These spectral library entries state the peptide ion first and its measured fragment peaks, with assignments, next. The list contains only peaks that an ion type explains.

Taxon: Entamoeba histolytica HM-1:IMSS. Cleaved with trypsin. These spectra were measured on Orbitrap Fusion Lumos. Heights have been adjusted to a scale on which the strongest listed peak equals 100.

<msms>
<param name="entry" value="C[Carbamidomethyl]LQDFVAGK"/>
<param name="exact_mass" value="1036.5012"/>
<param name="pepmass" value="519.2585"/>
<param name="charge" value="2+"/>
<masses>120.081 129.102 130.086 133.043 147.113 186.124 204.134 246.127 274.122 275.171 362.172 374.240 391.162 510.251 517.206 521.308 636.335 746.378 747.368 764.392 877.478</masses>
<heights>100 35 15 26 28 10 49 99 14 31 6 9 10 5 5 10 17 7 21 30 8</heights>
<ann>"imm(F)" "y1-18" "y1-17" "a1" "y1" "y2-18" "y2" "a2" "b2" "y3" "internal DFV" "y4" "internal QDF" "precursor-18^2" "b4" "y5" "y6" "y7-18" "y7-17" "y7" "y8"</ann>
</msms>
Posterior probability: 99%

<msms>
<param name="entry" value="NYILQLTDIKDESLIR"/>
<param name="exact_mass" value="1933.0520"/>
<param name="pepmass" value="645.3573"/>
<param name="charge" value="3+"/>
<masses>175.119 199.181 201.124 214.155 227.176 242.150 249.160 250.119 261.087 277.155 278.113 330.167 355.234 374.171 391.198 401.287 430.747 458.224 487.288 488.321 544.801 595.324 617.361 642.860 651.867 706.890 707.380 715.895 732.388 763.435 772.437 828.979 860.482 973.568 1088.595 1189.642 1302.725 1430.783</masses>
<heights>17 12 3 6 7 31 7 100 3 5 39 5 20 4 28 3 6 3 12 7 6 17 15 4 25 17 28 18 30 6 44 26 30 20 22 36 27 6</heights>
<ann>"y1" "internal IL-28" "internal SL" "internal LQ-28" "internal IL" "internal LQ" "internal YI-28" "a2" "b2-17" "internal YI" "b2" "internal LTD" "internal ILQ" "b3-17" "b3" "y3" "y7^2" "internal QLTD" "y8^2" "y4" "y9^2" "y10^2" "y5" "y11-18^2" "y11^2" "y12-18^2" "y12-17^2" "y12^2" "y6" "y13-18^2" "y13^2" "y14^2" "y7" "y8" "y9" "y10" "y11" "y12"</ann>
</msms>
Posterior probability: 99%

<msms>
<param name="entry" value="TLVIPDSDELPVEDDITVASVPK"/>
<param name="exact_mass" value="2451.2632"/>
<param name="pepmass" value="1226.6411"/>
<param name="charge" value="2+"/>
<masses>185.165 187.144 213.087 213.160 215.139 226.155 244.166 300.119 314.207 326.171 343.233 399.297 415.146 427.291 430.266 445.192 501.304 544.188 556.224 600.371 657.272 669.307 701.418 814.502 929.532 970.472 1013.496 1044.555 1070.039 1173.599 1369.719 1482.807 1611.843 1612.850 1813.911 2007.981 2025.985</masses>
<heights>5 26 4 3 88 3 24 5 100 4 2 5 15 7 3 3 8 18 7 3 29 7 6 4 4 5 6 4 3 5 58 8 4 5 4 3 38</heights>
<ann>"internal LV-28" "a2" "internal PD" "internal LV" "b2" "y2-18" "y2" "internal PDS" "b3" "internal IPD" "y3" "a4" "internal PDSD" "b4" "y4" "internal SDEL" "y5" "internal PDSDE" "internal PVEDD" "y6" "internal PDSDEL" "internal PVEDDI" "y7" "y8" "y9" "b9" "y19^2" "y10" "y20^2" "y11" "y13" "y14" "y15" "y15 iso1" "y17" "y19-18" "y19"</ann>
</msms>
Posterior probability: 99%

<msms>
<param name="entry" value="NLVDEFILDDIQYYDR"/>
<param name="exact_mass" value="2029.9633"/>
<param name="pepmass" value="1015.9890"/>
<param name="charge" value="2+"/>
<masses>175.119 200.139 215.103 228.134 245.077 273.119 290.145 310.176 327.203 344.145 392.145 442.229 453.209 472.205 491.213 505.228 571.272 616.273 690.346 701.315 718.338 744.329 857.415 972.440 1087.468 1200.553 1313.637 1460.706 1589.749 1704.775 1803.847 1804.848</masses>
<heights>40 100 8 71 11 12 10 6 44 16 15 9 15 9 7 7 11 21 6 6 11 19 34 40 57 100 57 37 19 56 17 23</heights>
<ann>"y1" "a2" "internal VD" "b2" "internal DE" "y2-17" "y2" "b3-17" "b3" "internal VDE" "internal DEF" "b4" "y3" "internal DDIQ" "internal VDEF" "internal DEFI" "b5" "y4" "a6" "b6-17" "b6" "y5" "y6" "y7" "y8" "y9" "y10" "y11" "y12" "y13" "y14" "y14 iso1"</ann>
</msms>
Posterior probability: 99%

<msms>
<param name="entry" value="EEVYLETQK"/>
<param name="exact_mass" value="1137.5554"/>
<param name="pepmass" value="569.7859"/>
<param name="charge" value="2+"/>
<masses>129.102 130.086 136.076 147.113 231.098 241.082 257.161 258.145 259.092 340.150 376.219 487.251 505.262 618.345 781.407 880.478</masses>
<heights>48 14 100 36 36 22 8 14 45 14 30 14 36 46 53 25</heights>
<ann>"y1-18" "y1-17" "imm(Y)" "y1" "a2" "b2-18" "y2-18" "y2-17" "b2" "b3-18" "y3" "y4-18" "y4" "y5" "y6" "y7"</ann>
</msms>
Posterior probability: 99%